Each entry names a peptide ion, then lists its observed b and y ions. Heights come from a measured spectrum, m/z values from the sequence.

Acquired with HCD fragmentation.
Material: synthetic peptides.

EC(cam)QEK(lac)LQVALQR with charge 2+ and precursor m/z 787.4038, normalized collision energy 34
175.119 42 y1
303.178 22 y2
416.262 29 y3
487.299 73 y4
586.367 52 y5
714.426 90 y6
827.510 100 y7
1027.626 61 y8
1156.668 54 y9
1284.727 29 y10

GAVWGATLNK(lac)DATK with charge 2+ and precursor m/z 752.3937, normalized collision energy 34
129.066 3 b2
147.113 8 y1
228.134 18 b3
248.160 7 y2
319.198 9 y3
414.214 12 b4
431.237 2 y7++
434.225 14 y4
471.235 7 b5
535.785 2 b10++
542.272 4 b6
634.341 17 y5
638.830 3 y11++
643.320 2 b7
688.364 2 y12++
748.384 37 y6
756.404 2 b8
861.468 26 y7
962.515 43 y8
1033.552 27 y9
1090.574 100 y10
1276.653 27 y11

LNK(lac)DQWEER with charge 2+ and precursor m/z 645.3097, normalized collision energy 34
175.119 32 y1
228.134 20 b2
304.162 33 y2
428.250 17 b3
433.204 28 y3
531.746 8 y7++
543.277 4 b4
588.768 4 y8++
619.283 42 y4
671.336 2 b5
747.342 58 y5
857.415 2 b6
862.369 100 y6
1062.485 78 y7
1176.528 29 y8

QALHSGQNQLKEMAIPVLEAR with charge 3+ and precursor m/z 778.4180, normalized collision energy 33
175.119 35 y1
200.103 3 b2
246.156 6 y2
361.683 20 b7++
482.733 54 b9++
537.278 18 b5
539.275 100 b10++
594.299 17 b6
722.358 35 b7
964.460 77 b9
1077.544 29 b10

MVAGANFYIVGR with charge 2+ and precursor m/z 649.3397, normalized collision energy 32
175.119 25 y1
231.116 49 b2
232.140 28 y2
302.153 8 b3
331.209 25 y3
359.175 5 b4
430.212 3 b5
444.293 13 y4
534.285 4 y10++
544.255 2 b6
607.356 30 y5
691.323 2 b7
754.425 18 y6
868.468 29 y7
939.505 16 y8
996.526 32 y9
1067.563 100 y10
1166.632 7 y11

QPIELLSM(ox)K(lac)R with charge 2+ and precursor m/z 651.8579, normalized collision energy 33
175.119 22 y1
226.119 2 b2
339.203 8 b3
361.697 3 y5++
375.235 13 y2
418.239 2 y6++
522.270 15 y3
587.829 3 y9++
609.302 100 y4
722.387 93 y5
835.471 52 y6
964.513 38 y7
1077.597 35 y8

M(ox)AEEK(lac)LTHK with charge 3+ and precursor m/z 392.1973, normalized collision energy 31
142.589 4 y2++
147.113 66 y1
193.113 16 y3++
219.080 18 b2
249.655 21 y4++
284.172 71 y2
348.122 9 b3
349.713 23 y5++
385.219 100 y3
414.235 22 y6++
477.165 15 b4
478.756 16 y7++
498.303 60 y4
514.275 27 y8++
677.281 3 b5
698.420 15 y5
790.365 1 b6
827.462 9 y6
891.413 2 b7